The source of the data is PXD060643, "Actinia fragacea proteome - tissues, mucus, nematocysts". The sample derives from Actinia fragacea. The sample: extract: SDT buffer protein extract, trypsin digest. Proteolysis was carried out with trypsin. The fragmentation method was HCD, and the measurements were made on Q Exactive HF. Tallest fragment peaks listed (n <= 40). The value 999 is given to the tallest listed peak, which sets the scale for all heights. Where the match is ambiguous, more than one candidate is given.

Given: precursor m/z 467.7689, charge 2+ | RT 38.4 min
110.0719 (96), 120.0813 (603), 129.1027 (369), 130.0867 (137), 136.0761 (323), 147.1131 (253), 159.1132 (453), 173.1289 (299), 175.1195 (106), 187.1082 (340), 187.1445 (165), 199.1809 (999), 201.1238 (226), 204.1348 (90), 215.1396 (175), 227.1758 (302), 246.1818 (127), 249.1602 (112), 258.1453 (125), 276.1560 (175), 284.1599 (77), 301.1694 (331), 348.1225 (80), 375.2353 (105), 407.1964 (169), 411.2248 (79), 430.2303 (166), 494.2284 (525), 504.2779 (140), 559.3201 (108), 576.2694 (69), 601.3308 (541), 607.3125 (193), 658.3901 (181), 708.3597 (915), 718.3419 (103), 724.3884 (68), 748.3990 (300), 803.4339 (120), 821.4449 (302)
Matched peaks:
129.1027  y1-18
130.0867  y1-17
147.1131  y1
173.1289  internal IS-28
187.1445  internal LT-28
199.1809  a2
201.1238  internal IS
215.1396  internal LT
227.1758  b2
258.1453  y2-18
276.1560  y2
348.1225  internal SME
407.1964  y3
411.2248  y7^2
494.2284  y4
607.3125  y5
708.3597  y6
803.4339  y7-18
821.4449  y7
What it could be: {"LLTISMEK": 0.99}
Formula: C41H75N9O13S | Theoretical neutral mass: 933.5205 Da | Share of listed intensity explained: 56% | Bond coverage: 7 of 7 | From protein: Nuclear migration protein nudC (LOC116291333, A0A6P8HF53) | Position in protein: 231-238 | Order taken from the database: none